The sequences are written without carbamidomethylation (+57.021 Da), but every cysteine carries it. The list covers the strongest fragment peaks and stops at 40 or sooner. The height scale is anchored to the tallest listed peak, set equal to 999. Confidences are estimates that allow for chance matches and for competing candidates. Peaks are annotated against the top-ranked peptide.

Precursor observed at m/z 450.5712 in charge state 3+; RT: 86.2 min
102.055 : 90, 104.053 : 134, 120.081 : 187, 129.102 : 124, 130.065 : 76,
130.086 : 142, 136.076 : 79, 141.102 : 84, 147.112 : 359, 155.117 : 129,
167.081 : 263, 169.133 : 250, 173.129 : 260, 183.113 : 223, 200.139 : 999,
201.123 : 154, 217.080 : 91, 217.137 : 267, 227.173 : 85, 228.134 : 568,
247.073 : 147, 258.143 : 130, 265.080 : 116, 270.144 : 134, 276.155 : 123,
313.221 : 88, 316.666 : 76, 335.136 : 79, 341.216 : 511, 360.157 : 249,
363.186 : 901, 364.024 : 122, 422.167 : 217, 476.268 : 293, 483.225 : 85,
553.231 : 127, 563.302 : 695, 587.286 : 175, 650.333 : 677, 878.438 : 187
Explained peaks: [(147.112, "y1+"), (276.155, "y2+"), (363.186, "y3+"), (476.268, "y4+"), (563.302, "y5+"), (650.333, "y6+"), (878.438, "y8+"), (228.134, "b2+"), (341.216, "b3+"), (587.286, "b5+"), (129.102, "y1-H2O+"), (130.086, "y1-NH3+"), (258.143, "y2-H2O+"), (316.666, "y6-H2O++"), (200.139, "a2+"), (313.221, "a3+"), (173.129, "internal-LS-CO"), (183.113, "internal-LS-H2O"), (201.123, "internal-LS"), (217.080, "internal-SE"), (227.173, "internal-LL"), (247.073, "internal-MD"), (360.157, "internal-LMD"), (102.055, "Imm-E"), (104.053, "Imm-M")]
Match: NLLMDLSSISEK
Match confidence: 99%
Alternative assignments: n/a
Calculated mass: 1348.6908 Da
Intensity explained: 77%
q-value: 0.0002
Observed mass: 1348.692 Da
Residues the ladder does not order: N1-L2

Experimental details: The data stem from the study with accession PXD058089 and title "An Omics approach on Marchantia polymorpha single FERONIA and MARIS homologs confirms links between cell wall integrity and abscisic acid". Sample organism: Marchantia polymorpha. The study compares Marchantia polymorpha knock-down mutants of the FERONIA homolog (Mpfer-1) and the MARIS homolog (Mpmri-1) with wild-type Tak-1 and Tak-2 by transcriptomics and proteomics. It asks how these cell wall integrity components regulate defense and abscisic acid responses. Conditions of this sample: run type: fraction series; material: thallus with rhizoids; pooled conditions: Tak-1, Tak-2, Mpfer-1, Mpmri-1; extract: strong cation exchange fractionation; fraction: SCX fraction 8. Digestion: trypsin. The mass spectrometer used was Q Exactive Plus, with HCD as the fragmentation method.